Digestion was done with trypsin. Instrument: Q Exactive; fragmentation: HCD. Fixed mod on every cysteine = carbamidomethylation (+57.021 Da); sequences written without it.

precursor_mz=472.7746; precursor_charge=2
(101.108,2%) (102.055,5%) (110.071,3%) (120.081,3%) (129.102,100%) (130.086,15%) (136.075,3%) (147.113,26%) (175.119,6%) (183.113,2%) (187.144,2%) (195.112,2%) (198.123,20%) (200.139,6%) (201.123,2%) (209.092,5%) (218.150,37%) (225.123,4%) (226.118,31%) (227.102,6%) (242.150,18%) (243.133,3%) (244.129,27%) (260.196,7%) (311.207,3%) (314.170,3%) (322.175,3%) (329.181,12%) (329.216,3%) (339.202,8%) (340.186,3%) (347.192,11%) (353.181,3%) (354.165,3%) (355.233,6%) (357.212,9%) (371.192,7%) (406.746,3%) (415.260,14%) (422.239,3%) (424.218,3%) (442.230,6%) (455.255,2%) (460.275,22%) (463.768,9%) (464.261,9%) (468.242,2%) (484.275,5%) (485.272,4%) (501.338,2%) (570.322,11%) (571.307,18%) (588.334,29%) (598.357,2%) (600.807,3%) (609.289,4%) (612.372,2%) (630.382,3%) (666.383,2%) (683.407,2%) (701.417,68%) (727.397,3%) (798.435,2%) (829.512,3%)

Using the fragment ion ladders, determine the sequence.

The precursor m/z of 472.7746 at charge 2+ translates to a neutral mass of 943.535 Da.

Beginning at water plus a proton (19.018), read the y ions from the C-terminus:
y1 147.113: +128.095 = K
y2 218.150: +71.037 = A
y3 347.192: +129.042 = E
y4 460.275: +113.083 = L/I
y5 588.334: +128.059 = Q
y6 701.417: +113.083 = L/I
y7 829.512: +128.095 = K
Step from the final y ion to the whole peptide (MH+): 115.03 = possibly D

From the N-terminus, the b series, with one proton (1.007) as its origin:
b2 244.129: +243.122 = a gap that could be D + K, or R + S
b3 357.212: +113.083 = L/I
b4 485.272: +128.060 = Q
b5 598.357: +113.085 = L/I
b6 727.397: +129.040 = E
b7 798.435: +71.038 = A
From the end of the b ladder to the whole peptide (MH+, less water): 128.10 = K

Reading, N- to C-terminus: [115.03]KLQLEAK (unresolved stretches are given as masses). Any L could be I.

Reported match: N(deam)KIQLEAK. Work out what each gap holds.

- N(deam): calculated 115.027, observed 115.03
Its calculated mass is 943.534 Da, and the precursor gives 943.535.

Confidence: very strong
Explained peaks:
147.113	y1+
218.150	y2+
347.192	y3+
460.275	y4+
588.334	y5+
701.417	y6+
829.512	y7+
415.260	y7++
244.129	b2+
357.212	b3+
485.272	b4+
598.357	b5+
727.397	b6+
798.435	b7+
129.102	y1-H2O+
130.086	y1-NH3+
200.139	y2-H2O+
201.123	y2-NH3+
329.181	y3-H2O+
570.322	y5-H2O+
571.307	y5-NH3+
683.407	y6-H2O+
406.746	y7-NH3++
226.118	b2-H2O+
227.102	b2-NH3+
339.202	b3-H2O+
340.186	b3-NH3+
468.242	b4-NH3+
329.216	a3+
463.768	prec-H2O++
464.261	prec-NH3++
225.123	internal-LE-H2O
242.150	internal-IQ
243.133	internal-LE
314.170	internal-LEA
353.181	internal-QLE-H2O
355.233	internal-IQL
371.192	internal-QLE
442.230	internal-QLEA
484.275	internal-IQLE
101.108	imm. K
102.055	imm. E